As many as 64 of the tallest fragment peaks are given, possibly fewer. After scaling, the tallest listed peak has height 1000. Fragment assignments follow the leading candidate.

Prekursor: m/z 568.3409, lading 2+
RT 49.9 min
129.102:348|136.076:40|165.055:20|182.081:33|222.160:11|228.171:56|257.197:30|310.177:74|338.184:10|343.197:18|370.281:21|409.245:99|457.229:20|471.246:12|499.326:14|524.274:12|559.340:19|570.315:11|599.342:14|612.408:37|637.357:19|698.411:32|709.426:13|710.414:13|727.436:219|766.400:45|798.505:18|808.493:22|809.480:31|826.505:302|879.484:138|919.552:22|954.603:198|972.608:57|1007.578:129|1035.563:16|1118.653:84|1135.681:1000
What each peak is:
- 136.076: immonium Y
- 182.081: y1
- 228.171: VK internal
- 257.197: b2
- 310.177: y2
- 343.197: DVK internal
- 370.281: b3
- 409.245: y3
- 457.229: ELDV internal
- 471.246: IELD internal
- 499.326: b4
- 524.274: y4
- 559.340: parent-H2O^2+
- 612.408: b5
- 637.357: y5
- 709.426: b6-H2O
- 710.414: b6-NH3
- 727.436: b6
- 766.400: y6
- 798.505: a7
- 808.493: b7-H2O
- 809.480: b7-NH3
- 826.505: b7
- 879.484: y7
- 954.603: b8
- 1007.578: y8
- 1135.681: parent
What it could be:
- KKIELDVKY (prob. 99%)
Elemental formula: C53H90N12O15; Error: +2.1 ppm; Explained intensity: 81%; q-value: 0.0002; Protein match: BAR/IMD domain-containing adapter protein 2-like 1 (BAIAP2L1, Q9UHR4); Species: Homo sapiens; Measured neutral mass: 1134.667 Da; Stretches of unproven order: none

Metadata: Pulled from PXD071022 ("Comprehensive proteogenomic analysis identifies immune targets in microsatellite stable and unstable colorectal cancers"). Organism: Homo sapiens. The sample: material: primary tumor tissue (colon); clinical group: colorectal adenocarcinoma; extract: HLA class I peptides (W6/32 immunoprecipitation). A protease was not used on the sample before the peptides were measured. Analysis was carried out on Orbitrap Ascend.